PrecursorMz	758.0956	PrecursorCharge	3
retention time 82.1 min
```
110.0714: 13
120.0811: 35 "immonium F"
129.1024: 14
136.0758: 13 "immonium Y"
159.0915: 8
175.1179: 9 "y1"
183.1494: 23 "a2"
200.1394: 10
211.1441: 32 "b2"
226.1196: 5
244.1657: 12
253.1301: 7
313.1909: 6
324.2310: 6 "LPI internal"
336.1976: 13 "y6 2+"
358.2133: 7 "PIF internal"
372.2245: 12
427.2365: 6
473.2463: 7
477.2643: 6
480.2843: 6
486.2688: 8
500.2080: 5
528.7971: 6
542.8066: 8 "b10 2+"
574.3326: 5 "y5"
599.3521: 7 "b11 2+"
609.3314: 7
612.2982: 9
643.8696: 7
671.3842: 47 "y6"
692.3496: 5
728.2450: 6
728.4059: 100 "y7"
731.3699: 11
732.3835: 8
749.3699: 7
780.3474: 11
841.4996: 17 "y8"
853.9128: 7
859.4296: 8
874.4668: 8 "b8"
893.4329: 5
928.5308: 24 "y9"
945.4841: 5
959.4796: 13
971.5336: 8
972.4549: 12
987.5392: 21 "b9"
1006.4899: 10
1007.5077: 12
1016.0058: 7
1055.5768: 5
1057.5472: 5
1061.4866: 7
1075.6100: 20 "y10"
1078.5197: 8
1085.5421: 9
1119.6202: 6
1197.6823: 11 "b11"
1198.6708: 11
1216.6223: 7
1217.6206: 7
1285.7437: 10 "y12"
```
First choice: LPSKPYSTLPIFSLGPSALQR [99%]
Molecular formula: C106H170N26O29
Monoisotopic mass: 2271.2627 Da
Error: +1.0 ppm
Backbone bonds with an ion: 11 of 20
Protein's organism: Mus musculus
Residues the ladder does not order: L1-P2, S3-T8, S17-Q20

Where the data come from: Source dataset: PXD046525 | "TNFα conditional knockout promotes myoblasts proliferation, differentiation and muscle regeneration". Sample source (organism): Mus musculus. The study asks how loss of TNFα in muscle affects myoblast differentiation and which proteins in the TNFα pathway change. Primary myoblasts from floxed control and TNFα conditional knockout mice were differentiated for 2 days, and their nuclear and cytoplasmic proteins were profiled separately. Sample conditions: material: primary myoblasts; genotype: floxed control (Tnf flox); time: 2 days differentiation; extract: cytoplasmic protein fraction. Digested with trypsin. The mass spectrometer used was Orbitrap Exploris 480, with HCD as the fragmentation method.